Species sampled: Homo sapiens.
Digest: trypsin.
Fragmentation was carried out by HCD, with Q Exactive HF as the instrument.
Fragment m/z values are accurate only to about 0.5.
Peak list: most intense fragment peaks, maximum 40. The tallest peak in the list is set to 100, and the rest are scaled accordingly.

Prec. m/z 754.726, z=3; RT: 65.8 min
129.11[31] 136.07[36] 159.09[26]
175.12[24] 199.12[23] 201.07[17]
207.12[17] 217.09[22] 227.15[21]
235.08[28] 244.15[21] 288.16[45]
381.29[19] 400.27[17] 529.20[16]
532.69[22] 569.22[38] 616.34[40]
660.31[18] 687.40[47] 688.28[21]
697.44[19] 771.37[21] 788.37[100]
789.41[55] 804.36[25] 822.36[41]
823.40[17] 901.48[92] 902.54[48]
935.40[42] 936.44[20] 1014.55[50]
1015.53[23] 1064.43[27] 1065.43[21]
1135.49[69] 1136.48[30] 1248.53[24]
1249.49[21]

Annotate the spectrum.
mz,ion
244.15,y2 +PK
400.27,y3 +R
529.20,y4 +E
616.34,y5 +S
687.40,y6 +A
788.37,y7 +T
901.48,y8 +L
1014.55,y9 +L
822.36,b7
935.40,b8 +L
1064.43,b9 +E
532.69,b9^2+
1135.49,b10 +A
1248.53,b11 +L
129.11,y1-18
227.15,y2-17
804.36,b7-18
771.37,y7-17 or y14^2+
688.28,y6 iso1
789.41,y7 iso1
823.40,b7 iso1
902.54,y8 iso1
936.44,b8 iso1
1015.53,y9 iso1
1065.43,b9 iso1
1136.48,b10 iso1
1249.49,b11 iso1

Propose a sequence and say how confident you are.
1. KTC(cam)ESDTLEALLLTASERPK (very high, 99%)

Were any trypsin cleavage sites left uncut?
n = 1; after K1.

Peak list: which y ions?
y2, y3, y4, y5, y6, y7, y8 and y9.

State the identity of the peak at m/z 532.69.
It is b9^2+ at m/z 532.69: the first 9 residues (KTCESDTLE), charge 2+.